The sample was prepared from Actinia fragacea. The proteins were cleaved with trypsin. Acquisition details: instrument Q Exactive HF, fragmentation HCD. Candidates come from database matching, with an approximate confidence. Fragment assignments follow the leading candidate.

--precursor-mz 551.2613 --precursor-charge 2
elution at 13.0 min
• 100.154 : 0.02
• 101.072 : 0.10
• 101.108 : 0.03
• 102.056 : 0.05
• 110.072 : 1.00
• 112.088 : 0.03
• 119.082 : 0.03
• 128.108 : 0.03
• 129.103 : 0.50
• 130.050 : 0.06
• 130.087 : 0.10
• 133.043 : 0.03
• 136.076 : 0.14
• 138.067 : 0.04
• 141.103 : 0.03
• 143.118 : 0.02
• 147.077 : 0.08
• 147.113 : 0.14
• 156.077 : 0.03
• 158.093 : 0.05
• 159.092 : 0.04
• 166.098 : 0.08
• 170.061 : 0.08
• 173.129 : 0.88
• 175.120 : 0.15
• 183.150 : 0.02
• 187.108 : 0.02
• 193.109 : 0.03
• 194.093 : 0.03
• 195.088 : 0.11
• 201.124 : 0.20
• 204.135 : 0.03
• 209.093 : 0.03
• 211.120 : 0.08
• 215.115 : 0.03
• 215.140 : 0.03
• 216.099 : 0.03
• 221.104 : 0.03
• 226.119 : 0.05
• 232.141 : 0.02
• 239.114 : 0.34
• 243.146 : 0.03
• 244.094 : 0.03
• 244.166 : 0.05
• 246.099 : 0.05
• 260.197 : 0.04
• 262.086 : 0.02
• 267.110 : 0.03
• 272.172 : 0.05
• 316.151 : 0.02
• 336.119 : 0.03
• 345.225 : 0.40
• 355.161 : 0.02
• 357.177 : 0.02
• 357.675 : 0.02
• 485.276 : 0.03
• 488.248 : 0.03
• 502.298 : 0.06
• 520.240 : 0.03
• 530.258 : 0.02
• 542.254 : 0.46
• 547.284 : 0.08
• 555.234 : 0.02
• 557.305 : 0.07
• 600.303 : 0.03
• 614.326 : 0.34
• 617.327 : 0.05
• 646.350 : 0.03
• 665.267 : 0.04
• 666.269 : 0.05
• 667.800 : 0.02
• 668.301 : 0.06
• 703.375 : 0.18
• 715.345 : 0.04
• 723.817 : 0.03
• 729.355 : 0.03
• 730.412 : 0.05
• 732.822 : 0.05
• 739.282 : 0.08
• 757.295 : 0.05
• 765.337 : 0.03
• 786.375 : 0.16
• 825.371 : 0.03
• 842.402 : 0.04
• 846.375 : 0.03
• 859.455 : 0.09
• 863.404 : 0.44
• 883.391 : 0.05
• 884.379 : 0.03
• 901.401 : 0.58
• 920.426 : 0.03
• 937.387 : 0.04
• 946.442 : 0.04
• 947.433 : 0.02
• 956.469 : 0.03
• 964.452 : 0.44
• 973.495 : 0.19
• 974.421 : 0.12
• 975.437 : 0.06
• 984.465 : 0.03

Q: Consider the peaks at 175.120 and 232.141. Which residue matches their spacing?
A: The difference is 57.021, which corresponds to glycine (G), residue mass 57.021.

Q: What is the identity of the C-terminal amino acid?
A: R, arginine.

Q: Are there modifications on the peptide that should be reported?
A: Yes, carbamidomethylation on C3.

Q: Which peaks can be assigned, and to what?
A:
| m/z | ion |
|---|---|
| 110.072 | H immonium |
| 112.088 | R-17 immonium |
| 133.043 | C(cam) immonium |
| 158.093 | y_1-17 |
| 175.120 | y_1 |
| 211.120 | a_2 |
| 215.115 | y_2-17 |
| 221.104 | b_2-18 |
| 232.141 | y_2 |
| 239.114 | b_2 |
| 316.151 | int(SDL) |
| 345.225 | y_3 |
| 530.258 | y_5-17 |
| 542.254 | parent-18^2 |
| 547.284 | y_5 |
| 555.234 | b_5 |
| 646.350 | y_6 |
| 703.375 | y_7 |
| 739.282 | b_7-18 |
| 757.295 | b_7 |
| 846.375 | y_8-17 |
| 863.404 | y_8 |
| 946.442 | y_9-18 |
| 947.433 | y_9-17 |
| 964.452 | y_9 |

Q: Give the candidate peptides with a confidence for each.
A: HTC[+57.0215]GVSDLGR
How sure: 99%